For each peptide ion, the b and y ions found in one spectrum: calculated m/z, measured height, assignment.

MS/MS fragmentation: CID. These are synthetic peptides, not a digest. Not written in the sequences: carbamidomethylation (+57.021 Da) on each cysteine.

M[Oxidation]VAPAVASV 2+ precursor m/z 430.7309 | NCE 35
205.118 415 y2
247.111 76 b2
276.155 335 y3
318.148 81 b3
375.224 59 y4
415.201 43 b4
446.261 3 y5
486.238 77 b5
543.314 117 y6
585.307 999 b6
614.351 106 y7
656.344 773 b7
713.419 2 y8
743.376 476 b8

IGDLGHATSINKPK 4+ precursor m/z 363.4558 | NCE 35
147.113 3 y1
171.113 16 b2
186.634 1 y3^2
200.467 1 y5^3
229.478 4 y6^3
243.655 21 y4^2
244.166 21 y2
286.140 15 b3
297.156 11 b6^2
300.197 9 y5^2
332.526 11 y9^3
332.674 11 b7^2
343.713 12 y6^2
351.533 16 y10^3
372.261 9 y3
383.198 11 b8^2
394.237 9 y7^2
399.224 2 b4
403.219 1 b12^3
426.714 19 b9^2
427.570 155 y12^3
429.756 31 y8^2
435.570 12 b13^3
446.577 999 y13^3
456.245 3 b5
483.256 2 b10^2
486.303 72 y4
498.285 13 y9^2
526.796 103 y10^2
540.278 2 b11^2
583.338 94 y11^2
593.304 1 b6
599.388 6 y5
604.325 1 b12^2
640.852 1 y12^2
664.341 2 b7
669.362 1 y13^2
686.420 6 y6
765.389 1 b8
787.467 1 y7
852.421 3 b9
858.504 1 y8

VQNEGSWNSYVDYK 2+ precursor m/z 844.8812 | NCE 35
310.176 374 y2
342.177 79 b3
425.203 467 y3
471.220 186 b4
524.271 330 y4
528.241 35 b5
537.748 6 y8^2
581.264 14 y9^2
609.775 16 y10^2
615.273 91 b6
687.335 310 y5
731.318 523 y12^2
774.367 431 y6
795.347 216 y13^2
801.353 128 b7
888.410 563 y7
915.396 112 b8
1002.428 109 b9
1074.489 558 y8
1161.521 333 y9
1165.491 139 b10
1218.543 999 y10
1264.559 346 b11
1347.585 241 y11
1379.586 471 b12
1461.628 887 y12
1542.650 139 b13
1589.687 3 y13

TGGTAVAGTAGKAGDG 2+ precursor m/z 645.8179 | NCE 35
191.066 13 y2
216.098 6 b3
248.088 21 y3
317.146 30 b4
319.125 61 y4
367.177 1 y9^2
388.183 82 b5
447.220 104 y5
452.230 17 y11^2
487.251 254 b6
504.241 441 y6
522.278 115 b13^2
538.273 5 y13^2
550.788 61 b14^2
558.288 225 b7
566.783 21 y14^2
575.278 260 y7
595.294 5 y15^2
608.302 717 b15^2
615.310 44 b8
676.326 145 y8
716.357 85 b9
733.348 782 y9
787.394 177 b10
804.385 999 y10
844.416 44 b11
903.453 313 y11
972.511 167 b12
974.490 113 y12
1043.548 130 b13
1075.538 12 y13
1100.569 52 b14
1132.559 7 y14
1189.581 1 y15

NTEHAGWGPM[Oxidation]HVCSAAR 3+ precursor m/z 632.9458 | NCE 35
216.098 40 b2
246.156 31 y2
277.122 3 b5^2
305.633 2 b6^2
317.193 9 y3
332.166 12 y6^2
345.140 15 b3
400.695 89 y7^2
404.225 32 y4
427.183 48 b8^2
474.213 14 y8^2
482.199 64 b4
522.739 226 y9^2
549.227 39 b10^2
551.250 296 y10^2
553.237 115 b5
564.256 250 y5
610.258 113 b6
617.757 183 b11^2
644.290 59 y11^2
663.324 131 y6
667.291 107 b12^2
672.800 413 y12^2
708.319 999 y13^2
747.306 28 b13^2
776.848 366 y14^2
796.337 74 b7
800.383 134 y7
826.341 24 b15^2
841.370 169 y15^2
853.359 77 b8
861.859 30 b16^2
947.419 8 y8
950.411 10 b9
1044.471 5 y9
1097.447 24 b10
1101.493 11 y10
1234.506 3 b11
1287.572 1 y11
1344.594 4 y12
1415.631 2 y13

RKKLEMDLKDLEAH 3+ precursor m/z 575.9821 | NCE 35
207.153 8 b3^2
227.114 141 y2
235.124 27 y4^2
263.695 14 b4^2
285.203 17 b2
292.637 5 y5^2
328.216 27 b5^2
356.156 75 y3
356.685 75 y6^2
393.736 64 b6^2
413.227 420 y7^2
413.298 420 b3
451.250 291 b7^2
469.241 126 y4
507.792 236 b8^2
526.382 55 b4
536.261 213 y9^2
571.839 1 b9^2
584.267 184 y5
629.353 118 b10^2
655.425 184 b5
657.324 36 y11^2
685.895 108 b11^2
712.362 149 y6
721.371 69 y12^2
750.416 894 b12^2
785.935 999 b13^2
786.465 929 b6
825.446 146 y7
901.492 376 b7
940.473 32 y8
1014.576 99 b8
1071.514 10 y9
1142.671 8 b9
1200.557 6 y10
1257.698 3 b10
1313.641 1 y11
1441.736 1 y12

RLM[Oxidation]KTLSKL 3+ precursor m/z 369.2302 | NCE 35
132.102 102 y1
174.118 1 y3^2
209.118 40 b3^2
230.660 33 y4^2
260.197 39 y2
270.192 71 b2
273.165 136 b4^2
281.184 246 y5^2
323.689 157 b5^2
345.231 20 y6^2
347.229 315 y3
380.231 51 b6^2
417.228 245 b3
423.747 25 b7^2
460.313 419 y4
475.291 14 y8^2
487.794 733 b8^2
545.323 999 b4
561.361 221 y5
646.370 7 b5
689.456 17 y6
759.455 21 b6
836.491 1 y7
846.487 12 b7

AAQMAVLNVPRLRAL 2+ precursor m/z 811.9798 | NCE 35
271.140 166 b3
359.240 138 y3
402.181 104 b4
469.798 99 y8^2
472.324 239 y4
473.218 364 b5
526.340 194 y9^2
572.286 398 b6
575.875 173 y10^2
611.393 236 y11^2
628.425 115 y5
676.913 207 y12^2
685.370 218 b7
710.914 875 b13^2
725.478 824 y6
740.943 363 y13^2
746.432 999 b14^2
776.461 275 y14^2
799.413 66 b8
824.547 164 y7
898.482 330 b9
938.589 352 y8
995.534 47 b10
1051.673 400 y9
1150.742 235 y10
1151.635 366 b11
1221.779 170 y11
1264.719 90 b12
1352.819 57 y12
1420.821 2 b13
1480.878 2 y13

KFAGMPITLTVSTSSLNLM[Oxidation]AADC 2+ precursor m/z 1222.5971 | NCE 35
347.208 5 b3
365.113 11 y3
404.229 22 b4
436.150 63 y4
535.270 224 b5
580.331 5 b11^2
583.185 124 y5
632.323 64 b6
674.371 14 b13^2
696.269 97 y6
745.407 299 b7
761.403 11 b15^2
810.312 174 y7
846.454 109 b8
874.966 18 b17^2
923.396 109 y8
931.508 73 b18^2
959.538 627 b9
1005.026 40 b19^2
1010.428 140 y9
1040.544 38 b20^2
1060.586 265 b10
1076.063 54 b21^2
1097.460 176 y10
1133.577 342 b22^2
1159.654 999 b11
1198.508 141 y11
1246.686 146 b12
1285.540 479 y12
1347.734 244 b13
1384.608 161 y13
1434.766 190 b14
1485.656 278 y14
1521.798 117 b15
1598.740 68 y15
1634.882 286 b16
1699.788 101 y16
1748.925 103 b17
1812.872 2 y17
1862.009 164 b18
1909.925 155 y18

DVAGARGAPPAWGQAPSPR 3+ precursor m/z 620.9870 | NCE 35
175.119 1 y1
180.106 1 y3^2
215.103 16 b2
228.632 6 y4^2
264.150 2 y5^2
272.172 16 y2
285.653 2 b6^2
286.140 4 b3
314.164 2 b7^2
328.180 13 y6^2
343.161 3 b4
349.683 8 b8^2
356.690 6 y7^2
359.204 21 y3
398.209 30 b9^2
414.198 8 b5
446.735 40 b10^2
449.730 193 y8^2
456.257 525 y4
482.254 129 b11^2
485.249 3 y9^2
527.294 163 y5
533.775 15 y10^2
570.299 10 b6
575.294 388 b12^2
582.301 772 y11^2
603.804 156 b13^2
617.820 1 y12^2
627.321 2 b7
646.331 14 y13^2
655.352 117 y6
698.358 443 b8
703.352 999 b15^2
712.374 221 y7
724.381 30 y14^2
751.879 45 b16^2
788.411 70 y16^2
795.395 48 b17^2
795.411 48 b9
823.929 201 y17^2
843.921 4 b18^2
873.463 6 y18^2
892.464 3 b10
898.453 82 y8
963.501 147 b11
969.490 16 y9
1066.543 19 y10
1149.580 14 b12
1163.596 3 y11
1206.601 10 b13
1234.633 1 y12
1334.660 1 b14
1405.697 2 b15

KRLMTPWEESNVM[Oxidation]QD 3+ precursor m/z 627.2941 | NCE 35
262.103 93 y2
265.168 3 b4^2
285.203 2 b2
315.691 30 b5^2
364.218 4 b6^2
398.287 3 b3
409.139 78 y3
457.257 27 b7^2
508.207 19 y4
521.779 66 b8^2
529.328 29 b4
586.300 78 b9^2
622.250 1 y5
629.816 2 b10^2
630.376 3 b5
686.838 129 b11^2
709.282 27 y6
727.428 48 b6
736.372 619 b12^2
809.889 999 b13^2
838.325 24 y7
873.919 285 b14^2
876.390 20 y14^2
913.508 3 b7
967.367 12 y8
1042.550 1 b8
1153.447 1 y9
1250.499 7 y10
1351.547 1 y11

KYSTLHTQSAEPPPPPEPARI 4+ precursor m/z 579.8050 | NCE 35
180.124 1 y3^2
190.102 1 b3^2
228.650 3 y4^2
240.626 4 b4^2
244.134 8 b6^3
288.203 2 y2
292.166 2 b2
293.171 1 y5^2
297.168 2 b5^2
320.503 2 b8^3
349.514 1 b9^3
359.240 7 y3
365.698 1 b6^2
379.198 2 b3
416.207 8 b11^3
416.222 8 b7^2
438.751 154 y8^2
456.293 106 y4
480.909 36 b13^3
523.767 25 b9^2
535.803 296 y10^2
559.285 49 b10^2
575.297 1 y16^3
577.962 1 b16^3
585.336 26 y5
593.329 9 b5
600.325 5 y11^2
612.992 5 y17^3
623.807 808 b11^2
635.843 2 y12^2
646.674 2 y18^3
653.327 4 b18^3
677.006 4 b19^3
679.359 4 y13^2
682.388 999 y6
720.859 206 b13^2
730.039 16 y20^3
730.388 29 b6
743.388 3 y14^2
769.386 435 b14^2
779.441 869 y7
817.912 26 b15^2
831.436 8 b7
862.442 1 y16^2
866.439 2 b16^2
876.494 137 y8
930.960 16 b17^2
959.495 4 b8
969.508 1 y18^2
973.547 6 y9
979.486 1 b18^2
1046.526 2 b9
1070.599 1 y10
1093.055 1 b20^2
1094.555 1 y20^2
1117.564 1 b10
1199.642 1 y11
1246.606 1 b11
1343.659 1 b12
1357.711 1 y13